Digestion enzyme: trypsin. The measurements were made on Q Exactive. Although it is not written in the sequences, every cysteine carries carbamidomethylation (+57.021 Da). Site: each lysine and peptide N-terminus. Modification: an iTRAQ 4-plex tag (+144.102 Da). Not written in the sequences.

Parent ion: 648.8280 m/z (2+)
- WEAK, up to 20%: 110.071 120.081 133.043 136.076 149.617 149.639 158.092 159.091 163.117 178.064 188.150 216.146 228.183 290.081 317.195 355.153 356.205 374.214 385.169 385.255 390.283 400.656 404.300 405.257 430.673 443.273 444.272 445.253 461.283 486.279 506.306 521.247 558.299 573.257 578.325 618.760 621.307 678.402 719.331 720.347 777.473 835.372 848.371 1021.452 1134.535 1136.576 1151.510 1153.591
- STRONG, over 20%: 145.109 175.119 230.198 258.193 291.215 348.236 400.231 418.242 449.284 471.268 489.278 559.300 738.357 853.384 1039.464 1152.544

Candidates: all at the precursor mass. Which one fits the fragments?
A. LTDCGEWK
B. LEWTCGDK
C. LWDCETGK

Choice C, LWDCETGK. Matched fragment ions of the b and y series: 3 for A, 3 for B and 12 for C.

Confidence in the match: high, 99%
Fragment annotation: 133.04 imm C(cam) | 145.11 intact tag | 159.09 imm W | 230.20 a1 | 258.19 b1 | 290.08 CE internal | 291.22 y1 | 348.24 y2 | 444.27 b2 | 449.28 y3 | 559.30 b3 | 578.33 y4 | 719.33 b4 | 720.35 y5-H2O | 738.36 y5 | 835.37 y6-H2O | 848.37 b5 | 853.38 y6 | 1021.45 y7-H2O | 1039.46 y7